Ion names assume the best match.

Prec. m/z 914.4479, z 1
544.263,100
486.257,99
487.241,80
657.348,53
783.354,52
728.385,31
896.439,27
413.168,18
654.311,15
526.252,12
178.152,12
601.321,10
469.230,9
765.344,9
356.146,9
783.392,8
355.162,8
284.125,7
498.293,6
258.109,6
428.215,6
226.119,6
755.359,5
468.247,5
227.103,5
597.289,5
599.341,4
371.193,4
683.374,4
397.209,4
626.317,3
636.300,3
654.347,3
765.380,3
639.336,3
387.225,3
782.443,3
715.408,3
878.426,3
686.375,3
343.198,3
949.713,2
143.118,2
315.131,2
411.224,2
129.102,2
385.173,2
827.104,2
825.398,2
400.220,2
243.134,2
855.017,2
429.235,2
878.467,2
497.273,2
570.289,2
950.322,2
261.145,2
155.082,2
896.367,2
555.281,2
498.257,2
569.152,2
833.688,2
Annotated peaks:
m/z 261.145: y2
m/z 487.241: y4
m/z 544.263: y5
m/z 657.348: y6
m/z 728.385: y7
m/z 258.109: b3
m/z 371.193: b4
m/z 428.215: b5
m/z 654.311: b7
m/z 783.354: b8
m/z 243.134: y2-H2O
m/z 469.230: y4-H2O
m/z 526.252: y5-H2O
m/z 639.336: y6-H2O
m/z 636.300: b7-H2O
m/z 765.344: b8-H2O
m/z 343.198: a4
m/z 400.220: a5
m/z 626.317: a7
m/z 755.359: a8
m/z 896.439: parent-H2O
m/z 155.082: int(GP)
m/z 227.103: int(PE)
m/z 284.125: int(GPE)
m/z 356.146: int(PEE)
m/z 397.209: int(LGPE)
m/z 413.168: int(GPEE)
Putative peptide: GEALGPEEL (prob. 99%)
Mods: none | Error: +1.5 ppm | Protein match: Meiotic recombination protein REC8 homolog (REC8, O95072) | Residues: 251-259 | Taxon: Homo sapiens

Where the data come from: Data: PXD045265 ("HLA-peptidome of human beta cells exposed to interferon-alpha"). In terms of species, the sample is from Homo sapiens. HLA-I immunoprecipitation with W6/32 antibody, peptides eluted in 10% acetic acid, fractionated by RP-HPLC (odd/even pools), analysed on Ultimate 3000 RSLCnano with Fusion Lumos, C18 column, DDA, label-free. Sample details: strain: ECN90 beta-cell line; material: pancreatic beta cells; treatment: interferon-alpha; fraction: odd HPLC fractions pool. Digestion: none; peptides measured without protease treatment.